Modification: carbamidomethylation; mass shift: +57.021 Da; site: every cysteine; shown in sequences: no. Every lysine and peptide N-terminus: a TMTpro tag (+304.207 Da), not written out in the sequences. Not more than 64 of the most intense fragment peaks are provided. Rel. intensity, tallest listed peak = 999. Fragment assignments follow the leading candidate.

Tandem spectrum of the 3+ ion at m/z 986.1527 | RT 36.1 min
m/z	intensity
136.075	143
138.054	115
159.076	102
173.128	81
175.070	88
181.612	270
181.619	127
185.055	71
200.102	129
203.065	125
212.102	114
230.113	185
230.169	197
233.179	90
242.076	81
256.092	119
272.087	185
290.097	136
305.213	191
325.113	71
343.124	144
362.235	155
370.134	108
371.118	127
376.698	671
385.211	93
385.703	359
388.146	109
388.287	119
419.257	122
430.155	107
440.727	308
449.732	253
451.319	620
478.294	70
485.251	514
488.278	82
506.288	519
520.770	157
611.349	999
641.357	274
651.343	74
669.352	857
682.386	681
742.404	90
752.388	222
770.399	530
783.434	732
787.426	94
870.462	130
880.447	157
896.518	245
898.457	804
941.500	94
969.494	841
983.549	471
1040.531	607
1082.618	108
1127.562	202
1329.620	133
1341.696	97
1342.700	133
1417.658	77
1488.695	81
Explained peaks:
- imm. Y, 136.075
- int(AS), 159.076
- int(SS), 175.070
- int(SD-H2O), 185.055
- int(QA), 200.102
- int(SD), 203.065
- int(TQ-H2O), 212.102
- int(TQ), 230.113
- int(SSD-H2O), 272.087
- int(SSD), 290.097
- intact tag, 305.213
- b1+, 362.235
- int(QGSD), 388.146
- b2+, 419.257
- y1+, 451.319
- a3+, 478.294
- b3-H2O+, 488.278
- b3+, 506.288
- y2+, 611.349
- a4+, 641.357
- b4-H2O+, 651.343
- b4+, 669.352
- y3+, 682.386
- a5+, 742.404
- b5-H2O+, 752.388
- b5+, 770.399
- y4+, 783.434
- a6+, 870.462
- b6-H2O+, 880.447
- y5+, 896.518
- b6+, 898.457
- a7+, 941.500
- b7+, 969.494
- y6+, 983.549
- b8+, 1040.531
- y7+, 1082.618
- b9+, 1127.562
- b11+, 1329.620
- y10+, 1341.696
- y10+ M+1, 1342.700
Shortlist:
1. GGSYTQAASSDSAQGSDVSLTACK (confident)
PTMs: only the fixed ones
Cleavages seen: 18 of 23
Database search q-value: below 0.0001
Source protein: HLA class I histocompatibility antigen, A alpha chain (HLA-A, P04439)
Position in protein: 341-364
Taxon: Homo sapiens
Measured neutral mass: 2955.436 Da
Order not shown by the fragments: S10-D11, S12-Q14, G15-D17

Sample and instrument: Organism of origin: Homo sapiens. Digested with trypsin. The fragmentation method was HCD, and the measurements were made on Orbitrap Eclipse.